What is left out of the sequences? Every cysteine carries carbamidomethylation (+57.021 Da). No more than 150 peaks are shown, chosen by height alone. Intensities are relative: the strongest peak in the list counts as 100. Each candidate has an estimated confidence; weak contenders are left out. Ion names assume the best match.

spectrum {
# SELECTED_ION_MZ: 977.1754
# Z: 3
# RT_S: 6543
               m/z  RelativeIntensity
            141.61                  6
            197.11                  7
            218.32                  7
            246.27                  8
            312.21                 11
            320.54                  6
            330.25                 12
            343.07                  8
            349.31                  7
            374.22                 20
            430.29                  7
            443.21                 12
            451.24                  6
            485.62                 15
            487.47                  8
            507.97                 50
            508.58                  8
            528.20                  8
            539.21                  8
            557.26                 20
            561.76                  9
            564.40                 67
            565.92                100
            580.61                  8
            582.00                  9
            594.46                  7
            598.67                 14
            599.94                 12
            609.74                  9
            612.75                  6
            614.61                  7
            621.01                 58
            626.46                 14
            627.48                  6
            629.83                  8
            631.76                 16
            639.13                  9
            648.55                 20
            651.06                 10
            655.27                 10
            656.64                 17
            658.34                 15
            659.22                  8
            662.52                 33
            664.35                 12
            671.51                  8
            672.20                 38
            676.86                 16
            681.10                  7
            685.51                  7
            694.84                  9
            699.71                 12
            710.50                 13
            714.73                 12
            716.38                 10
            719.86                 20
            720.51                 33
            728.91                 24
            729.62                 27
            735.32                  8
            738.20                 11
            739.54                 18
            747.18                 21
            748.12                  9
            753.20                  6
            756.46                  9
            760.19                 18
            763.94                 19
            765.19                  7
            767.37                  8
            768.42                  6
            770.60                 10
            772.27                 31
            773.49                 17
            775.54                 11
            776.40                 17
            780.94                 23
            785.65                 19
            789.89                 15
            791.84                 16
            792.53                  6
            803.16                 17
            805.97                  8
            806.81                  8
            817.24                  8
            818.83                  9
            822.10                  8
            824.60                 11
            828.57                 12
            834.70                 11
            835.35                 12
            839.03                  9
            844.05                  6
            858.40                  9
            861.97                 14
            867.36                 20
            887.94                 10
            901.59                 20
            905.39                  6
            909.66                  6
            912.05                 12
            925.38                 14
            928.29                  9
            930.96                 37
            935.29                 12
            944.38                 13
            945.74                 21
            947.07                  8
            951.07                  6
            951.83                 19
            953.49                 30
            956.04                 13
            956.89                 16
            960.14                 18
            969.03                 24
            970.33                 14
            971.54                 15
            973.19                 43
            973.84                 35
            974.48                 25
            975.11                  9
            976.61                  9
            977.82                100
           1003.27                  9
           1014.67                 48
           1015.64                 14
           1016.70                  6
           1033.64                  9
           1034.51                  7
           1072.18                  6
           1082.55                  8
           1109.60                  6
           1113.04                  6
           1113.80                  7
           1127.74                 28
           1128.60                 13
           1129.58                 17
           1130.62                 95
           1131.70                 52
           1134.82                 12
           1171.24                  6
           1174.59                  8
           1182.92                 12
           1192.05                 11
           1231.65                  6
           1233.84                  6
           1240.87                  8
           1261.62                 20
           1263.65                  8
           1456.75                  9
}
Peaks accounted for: 246.27 (y2 +AR), 658.34 (y6), 1033.64 (y9 +EMD), 1130.62 (y10 +P), 565.92 (y10++), 1261.62 (y11 +M), 681.10 (y12++ +V), 772.27 (b6), 901.59 (b7 +E), 451.24 (b7++), 1014.67 (b8 +L), 507.97 (b8++), 1127.74 (b9 +L), 564.40 (b9++), 1240.87 (b10 +L), 621.01 (b10++), 671.51 (b11++ +T), 1456.75 (b12 +D), 785.65 (b13++ +I), 835.35 (b14++ +V), 756.46 (y7-NH3), 1109.60 (b9-H2O), 971.54 (p-H2O+++), 659.22 (y6 13C), 1015.64 (b8 13C), 1034.51 (y9 13C), 1128.60 (b9 13C), 1131.70 (y10 13C)
Potential peptides:
1) LREEPFELLLTDIVMPEMDGIELAR 0.99
Modified residues: none; Calculated monoisotopic mass: 2928.4977 Da; Matched intensity: 31%; Bond coverage: 13 of 24; Source protein: Response regulator (BK022_11570, A0A1S1P663); Protein's organism: Methylorubrum extorquens; Residues whose order the peaks leave open: L1-F6, E17-D19, G20-L23, A24-R25

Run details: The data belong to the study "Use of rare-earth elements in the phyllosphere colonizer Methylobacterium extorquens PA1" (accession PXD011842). The biological material was derived from Methylorubrum extorquens PA1. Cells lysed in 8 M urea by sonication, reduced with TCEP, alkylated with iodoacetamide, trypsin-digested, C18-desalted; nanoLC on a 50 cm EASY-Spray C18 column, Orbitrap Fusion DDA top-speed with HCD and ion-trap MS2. The sample: strain: PA1; material: bacterial cells. Peptides were produced with trypsin as the protease. The mass spectrometer used was Orbitrap Fusion, with HCD as the fragmentation method. The fragment scans are low resolution (about ±0.5 m/z).